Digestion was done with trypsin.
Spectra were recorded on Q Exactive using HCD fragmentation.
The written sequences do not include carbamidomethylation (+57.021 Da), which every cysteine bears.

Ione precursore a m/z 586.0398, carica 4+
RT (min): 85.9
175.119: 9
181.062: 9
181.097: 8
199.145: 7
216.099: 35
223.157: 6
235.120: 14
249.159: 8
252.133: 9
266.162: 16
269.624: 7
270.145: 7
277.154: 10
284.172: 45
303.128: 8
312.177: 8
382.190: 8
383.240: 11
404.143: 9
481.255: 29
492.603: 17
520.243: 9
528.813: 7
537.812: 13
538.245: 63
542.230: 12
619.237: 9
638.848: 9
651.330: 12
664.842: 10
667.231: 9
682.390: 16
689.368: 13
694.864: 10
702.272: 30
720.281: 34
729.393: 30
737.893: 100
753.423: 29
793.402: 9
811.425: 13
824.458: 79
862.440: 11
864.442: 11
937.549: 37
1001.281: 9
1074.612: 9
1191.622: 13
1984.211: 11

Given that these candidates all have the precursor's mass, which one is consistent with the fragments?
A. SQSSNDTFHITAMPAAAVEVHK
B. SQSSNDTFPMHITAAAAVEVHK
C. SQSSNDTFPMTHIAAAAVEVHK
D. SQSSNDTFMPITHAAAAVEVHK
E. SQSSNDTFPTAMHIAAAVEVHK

Pick E, SQSSNDTFPTAMHIAAAVEVHK.

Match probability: 99%
Annotated peaks: b2 = 216.099, internal PTA-H2O = 252.133, y2-H2O = 266.162, internal PTA = 270.145, y2 = 284.172, b3 = 303.128, internal MHI = 382.190, y3 = 383.240, internal SSND = 404.143, y10^2 = 537.812, internal PTAMH = 538.245, b6 = 619.237, y12^2 = 638.848, y18^3 = 651.330, y6 = 682.390, y13^2 = 689.368, b7-H2O = 702.272, b7 = 720.281, y14-NH3^2 = 729.393, y14^2 = 737.893, y7 = 753.423, y15^2 = 811.425, y8 = 824.458, y9 = 937.549, y10 = 1074.612